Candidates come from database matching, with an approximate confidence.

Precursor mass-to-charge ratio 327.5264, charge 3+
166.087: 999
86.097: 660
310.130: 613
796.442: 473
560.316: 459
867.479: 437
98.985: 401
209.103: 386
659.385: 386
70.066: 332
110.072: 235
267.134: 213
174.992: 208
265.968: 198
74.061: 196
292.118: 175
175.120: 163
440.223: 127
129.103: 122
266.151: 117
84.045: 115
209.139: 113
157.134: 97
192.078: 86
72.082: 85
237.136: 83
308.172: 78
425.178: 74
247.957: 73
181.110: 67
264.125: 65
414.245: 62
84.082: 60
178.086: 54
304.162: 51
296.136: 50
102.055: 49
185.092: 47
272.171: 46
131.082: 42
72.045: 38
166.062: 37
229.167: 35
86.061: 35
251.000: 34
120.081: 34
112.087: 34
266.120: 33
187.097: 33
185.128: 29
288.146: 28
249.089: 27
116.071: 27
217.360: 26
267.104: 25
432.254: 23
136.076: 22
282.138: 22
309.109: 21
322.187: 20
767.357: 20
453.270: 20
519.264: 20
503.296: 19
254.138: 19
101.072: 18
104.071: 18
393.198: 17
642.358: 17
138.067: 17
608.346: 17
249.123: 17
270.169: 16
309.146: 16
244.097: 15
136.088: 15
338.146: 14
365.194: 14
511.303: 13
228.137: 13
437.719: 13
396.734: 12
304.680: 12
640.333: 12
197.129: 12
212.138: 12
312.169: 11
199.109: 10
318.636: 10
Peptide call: LAHVGAKER (0.99)
Error: +1.1 ppm
Protein's organism: Homo sapiens
Observed mass: 979.557 Da
Marked peaks: 72.082 = imm(V), 84.045 = imm(E-H2O), 84.082 = imm(K-NH3), 86.097 = imm(L/I), 102.055 = imm(E), 110.072 = imm(H), 112.087 = imm(R-NH3), 157.134 = a2, 175.120 = y1, 185.128 = b2, 266.151 = b6-H2O(2+), 304.162 = y2, 308.172 = int(AHV), 322.187 = b3, 365.194 = int(AHVG), 414.245 = y3-H2O, 432.254 = y3, 503.296 = y4, 560.316 = y5, 642.358 = y6-NH3, 659.385 = y6, 796.442 = y7, 867.479 = y8

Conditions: The sample analysed here came from Homo sapiens. Recorded for this sample: extract: MHC class I immunoprecipitated peptides. The peptides were measured without protease digestion. Mass spectrometer used: orbitrap.